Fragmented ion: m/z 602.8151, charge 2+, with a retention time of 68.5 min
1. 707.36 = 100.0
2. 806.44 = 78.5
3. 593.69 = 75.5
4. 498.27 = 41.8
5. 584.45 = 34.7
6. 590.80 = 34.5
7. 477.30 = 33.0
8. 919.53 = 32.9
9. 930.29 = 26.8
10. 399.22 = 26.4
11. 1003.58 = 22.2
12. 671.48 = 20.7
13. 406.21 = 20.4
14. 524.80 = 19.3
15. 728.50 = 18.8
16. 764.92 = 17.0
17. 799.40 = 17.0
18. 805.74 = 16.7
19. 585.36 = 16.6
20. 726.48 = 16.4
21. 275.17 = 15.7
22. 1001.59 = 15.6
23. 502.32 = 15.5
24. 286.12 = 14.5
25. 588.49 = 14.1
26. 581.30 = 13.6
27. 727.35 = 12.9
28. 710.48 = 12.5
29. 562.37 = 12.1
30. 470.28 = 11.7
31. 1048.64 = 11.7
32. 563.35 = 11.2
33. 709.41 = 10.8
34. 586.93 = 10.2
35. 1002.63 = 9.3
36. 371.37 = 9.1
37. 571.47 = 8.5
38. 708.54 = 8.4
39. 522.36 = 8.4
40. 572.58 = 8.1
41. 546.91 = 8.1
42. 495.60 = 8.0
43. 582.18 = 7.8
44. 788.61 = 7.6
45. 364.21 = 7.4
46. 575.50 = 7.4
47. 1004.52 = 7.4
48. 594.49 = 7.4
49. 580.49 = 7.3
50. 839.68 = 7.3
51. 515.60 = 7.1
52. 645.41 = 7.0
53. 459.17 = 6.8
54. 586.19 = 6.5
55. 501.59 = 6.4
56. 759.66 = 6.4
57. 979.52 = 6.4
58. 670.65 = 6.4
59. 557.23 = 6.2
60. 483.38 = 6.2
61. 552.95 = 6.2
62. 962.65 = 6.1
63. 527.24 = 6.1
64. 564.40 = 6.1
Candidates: none found

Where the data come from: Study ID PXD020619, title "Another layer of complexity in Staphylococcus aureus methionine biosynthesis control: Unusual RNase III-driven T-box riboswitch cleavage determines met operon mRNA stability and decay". Material from Staphylococcus aureus subsp. aureus str. Newman was analysed. Experimental condition: strain: Newman; material: cells; medium: chemically defined medium without methionine; treatment: methionine addition after methionine deprivation; dose: 10 mM methionine; time: 240 min after methionine addition; method: Orbitrap Elite, label-free. Digestion of the proteins employed trypsin. The data were collected using CID fragmentation. MS2 resolution: low (0.5 m/z tolerance).